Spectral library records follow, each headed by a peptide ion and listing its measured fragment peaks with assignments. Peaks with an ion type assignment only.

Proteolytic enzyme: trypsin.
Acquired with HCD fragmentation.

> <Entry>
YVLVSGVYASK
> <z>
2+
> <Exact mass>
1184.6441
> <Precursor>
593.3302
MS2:
129.102, 408 "y1-H2O" | 130.086, 282 "y1-NH3" | 136.076, 1000 "Y immonium" | 147.113, 317 "y1" | 216.134, 93 "y2-H2O" |
234.145, 267 "y2" | 235.144, 946 "a2" | 263.139, 485 "b2" | 305.182, 117 "y3" | 356.184, 122 "y7^2" |
376.223, 105 "b3" | 468.245, 196 "y4" | 624.335, 101 "y6" | 711.368, 458 "y7" | 810.437, 277 "y8" |
923.521, 418 "y9"
$$$$
Est. probability: 99%